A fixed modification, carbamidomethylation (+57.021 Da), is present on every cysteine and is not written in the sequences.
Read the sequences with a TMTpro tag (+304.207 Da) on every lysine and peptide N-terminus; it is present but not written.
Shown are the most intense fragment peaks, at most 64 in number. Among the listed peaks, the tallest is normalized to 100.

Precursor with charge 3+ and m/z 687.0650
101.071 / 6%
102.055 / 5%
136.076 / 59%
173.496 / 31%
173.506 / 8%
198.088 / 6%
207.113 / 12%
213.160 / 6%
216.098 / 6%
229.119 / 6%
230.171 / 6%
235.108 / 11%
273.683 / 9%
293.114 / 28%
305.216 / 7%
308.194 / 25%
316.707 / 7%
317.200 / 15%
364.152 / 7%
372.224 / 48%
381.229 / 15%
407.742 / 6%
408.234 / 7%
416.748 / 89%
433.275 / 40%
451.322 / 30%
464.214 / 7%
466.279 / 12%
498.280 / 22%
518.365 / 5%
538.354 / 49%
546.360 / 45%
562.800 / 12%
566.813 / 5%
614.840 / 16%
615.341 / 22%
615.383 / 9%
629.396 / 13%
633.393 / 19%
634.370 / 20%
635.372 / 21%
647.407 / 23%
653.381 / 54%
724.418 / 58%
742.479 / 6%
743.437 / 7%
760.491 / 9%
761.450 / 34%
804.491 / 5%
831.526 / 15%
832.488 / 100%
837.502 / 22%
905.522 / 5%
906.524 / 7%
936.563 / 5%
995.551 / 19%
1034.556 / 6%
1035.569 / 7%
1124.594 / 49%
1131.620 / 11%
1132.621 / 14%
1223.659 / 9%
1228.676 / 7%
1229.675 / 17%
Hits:
  AGLTLAPPEGTLPAPPPR [very strong, 99%]
Molecular formula: C88[13C]7H156N22[15N]2O26
Intensity explained: 22%
Bonds covered: 9 of 17
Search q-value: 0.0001
Protein's organism: Mus musculus
Measured neutral mass: 2058.173 Da
Stretches of unproven order: A1-G2, P8-E9, G10-L12, P13-A14, P15-R18
Peak assignments: Imm-E = 102.055 | cleaved tag = 305.216 | b2+ = 433.275 | y4+ = 466.279 | a3+ = 518.365 | b3+ = 546.360 | y12++ = 614.840 | y12++ M+1 = 615.341 | b4-H2O+ = 629.396 | y6+ = 634.370 | b4+ = 647.407 | b5-H2O+ = 742.479 | b5+ = 760.491 | b6+ = 831.526 | y9+ = 905.522 | y11+ = 1131.620 | y11+ M+1 = 1132.621 | y12+ = 1228.676
Likely interfering peptide: QISQAYEVLADSK (3+), giving y1+ = 451.322 | y2+ = 538.354 | b3+ = 633.393 | y3+ = 653.381 | y4+ = 724.418 | b4+ = 761.450 | b5+ = 832.488 | y5+ = 837.502 | b6+ = 995.551 | b7+ = 1124.594 | b8+ = 1223.659

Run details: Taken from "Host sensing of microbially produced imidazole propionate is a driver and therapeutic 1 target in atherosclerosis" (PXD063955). The analysed material came from Mus musculus. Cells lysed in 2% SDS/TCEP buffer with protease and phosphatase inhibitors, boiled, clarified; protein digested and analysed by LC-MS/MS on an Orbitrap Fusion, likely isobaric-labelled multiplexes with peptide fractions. Proteins were digested with trypsin. Run on Orbitrap Fusion, fragmented with HCD.